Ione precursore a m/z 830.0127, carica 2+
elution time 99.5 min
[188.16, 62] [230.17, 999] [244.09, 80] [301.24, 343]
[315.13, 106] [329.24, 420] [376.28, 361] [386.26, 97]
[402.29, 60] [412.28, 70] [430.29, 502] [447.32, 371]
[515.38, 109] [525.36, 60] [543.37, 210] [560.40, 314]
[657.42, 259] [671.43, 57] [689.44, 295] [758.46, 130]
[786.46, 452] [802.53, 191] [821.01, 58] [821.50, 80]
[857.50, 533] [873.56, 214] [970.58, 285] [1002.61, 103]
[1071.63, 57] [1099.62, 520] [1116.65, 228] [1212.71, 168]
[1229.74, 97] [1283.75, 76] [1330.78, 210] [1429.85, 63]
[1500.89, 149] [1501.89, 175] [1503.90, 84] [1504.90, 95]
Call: (tmt)-VTINEAIEIAK(tmt)
Assignment confidence: 0.99
Alternatives: n/a
Modifications: a TMT 6/10/11-plex tag on the N-terminus and a TMT 6/10/11-plex tag on K11
Molecular formula: C69[13C]8H133N15[15N]2O22
Mass error: +5.3 ppm
Explained intensity: 92%
Bond coverage: 10 of 10
Organism: Desulfitobacterium hafniense
Measured neutral mass: 1658.011 Da
Labelled peaks: 230.17: whole tag; 244.09: NE internal; 301.24: a1; 315.13: NEA internal; 329.24: b1; 376.28: y1; 402.29: a2; 412.28: b2-H2O; 430.29: b2; 447.32: y2; 515.38: a3; 525.36: b3-H2O; 543.37: b3; 560.40: y3; 657.42: b4; 671.43: y4-H2O; 689.44: y4; 758.46: a5; 786.46: b5; 802.53: y5; 821.01: precursor-H2O++; 821.50: precursor-NH3++; 857.50: b6; 873.56: y6; 970.58: b7; 1002.61: y7; 1071.63: a8; 1099.62: b8; 1116.65: y8; 1212.71: b9; 1229.74: y9; 1283.75: b10; 1330.78: y10

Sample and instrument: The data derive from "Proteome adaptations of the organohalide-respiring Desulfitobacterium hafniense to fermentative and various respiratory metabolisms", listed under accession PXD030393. Material from Desulfitobacterium hafniense DCB-2 was analysed. Sample conditions: strain: DCB-2; material: cells; extract: OFF-Gel peptide fraction; fraction: 02. The peptides result from digestion with trypsin. How were the spectra acquired? On Orbitrap Fusion Lumos, using HCD.